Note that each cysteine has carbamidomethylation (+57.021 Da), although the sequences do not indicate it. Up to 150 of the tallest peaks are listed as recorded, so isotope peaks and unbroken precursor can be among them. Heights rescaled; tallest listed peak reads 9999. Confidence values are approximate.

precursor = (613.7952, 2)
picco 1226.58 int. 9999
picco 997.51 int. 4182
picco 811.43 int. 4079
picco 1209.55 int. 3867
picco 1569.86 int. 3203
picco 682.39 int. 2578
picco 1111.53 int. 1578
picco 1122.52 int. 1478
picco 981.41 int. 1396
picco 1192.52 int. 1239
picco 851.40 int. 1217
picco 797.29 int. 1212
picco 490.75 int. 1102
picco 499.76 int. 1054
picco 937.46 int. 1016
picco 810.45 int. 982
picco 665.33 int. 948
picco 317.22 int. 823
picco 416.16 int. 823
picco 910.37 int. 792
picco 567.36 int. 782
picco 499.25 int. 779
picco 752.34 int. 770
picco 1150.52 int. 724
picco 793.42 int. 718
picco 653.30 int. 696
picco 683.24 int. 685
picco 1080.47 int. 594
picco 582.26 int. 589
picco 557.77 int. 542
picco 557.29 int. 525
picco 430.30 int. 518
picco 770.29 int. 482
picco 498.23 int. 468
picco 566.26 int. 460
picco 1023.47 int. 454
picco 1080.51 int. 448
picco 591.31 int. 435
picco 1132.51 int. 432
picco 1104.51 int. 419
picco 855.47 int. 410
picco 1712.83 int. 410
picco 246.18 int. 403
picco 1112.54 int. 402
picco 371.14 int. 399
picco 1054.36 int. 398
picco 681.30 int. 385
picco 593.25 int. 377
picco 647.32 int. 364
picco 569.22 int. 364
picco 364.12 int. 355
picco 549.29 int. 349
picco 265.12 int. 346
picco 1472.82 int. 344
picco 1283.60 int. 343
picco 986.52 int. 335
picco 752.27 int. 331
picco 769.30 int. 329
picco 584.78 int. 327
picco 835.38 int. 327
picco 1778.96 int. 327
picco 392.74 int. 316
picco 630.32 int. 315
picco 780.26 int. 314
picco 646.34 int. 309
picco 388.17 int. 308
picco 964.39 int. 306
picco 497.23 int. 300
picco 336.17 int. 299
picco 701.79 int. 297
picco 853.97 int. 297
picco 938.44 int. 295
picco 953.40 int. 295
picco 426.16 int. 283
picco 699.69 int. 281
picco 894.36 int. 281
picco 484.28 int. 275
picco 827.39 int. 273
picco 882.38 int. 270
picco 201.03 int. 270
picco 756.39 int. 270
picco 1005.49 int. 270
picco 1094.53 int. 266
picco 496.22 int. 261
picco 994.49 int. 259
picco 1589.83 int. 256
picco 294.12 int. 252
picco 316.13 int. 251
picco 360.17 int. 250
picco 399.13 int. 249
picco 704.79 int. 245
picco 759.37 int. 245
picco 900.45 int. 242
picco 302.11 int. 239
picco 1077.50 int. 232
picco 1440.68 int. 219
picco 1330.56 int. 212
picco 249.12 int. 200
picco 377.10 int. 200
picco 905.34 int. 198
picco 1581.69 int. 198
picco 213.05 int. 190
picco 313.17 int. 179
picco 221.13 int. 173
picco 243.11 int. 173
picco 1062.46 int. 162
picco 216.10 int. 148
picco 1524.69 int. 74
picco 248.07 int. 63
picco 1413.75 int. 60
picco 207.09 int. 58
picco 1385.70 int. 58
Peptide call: NDWEDHLAVK, probability 99%
Calculated mass: 1225.5728 Da
Precursor mass error: +2.5 ppm
Cleavages seen: 8 of 9
Protein match: Heat shock protein HSP 90-beta (Hsp90ab1, P11499)
Precursor neutral mass: 1225.576 Da
Termini: one end was not made by the enzyme
Assignments: precursor (1226.58) | y8 (997.51) | y7 (811.43) | y6 (682.39) | b8 (981.41) | b6 (797.29) | y8-NH3^2 (490.75) | y3 (317.22) | b3 (416.16) | b7 (910.37) | y5 (567.36) | y8^2 (499.25) | y7-H2O (793.42) | b9 (1080.47) | y4 (430.30) | y2 (246.18) | b6-NH3 (780.26) | a3 (388.17) | b8-NH3 (964.39) | a8 (953.40) | y9-H2O (1094.53) | b3-NH3 (399.13) | b2-NH3 (213.05) | b9-H2O (1062.46)

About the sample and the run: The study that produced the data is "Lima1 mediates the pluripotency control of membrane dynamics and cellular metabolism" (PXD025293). The material is from Mus musculus. Proteins were subjected to digestion with trypsin. The instrument used was timsTOF Pro. Multiply charged fragments may be listed at their singly charged m/z, since the data were charge-deconvoluted.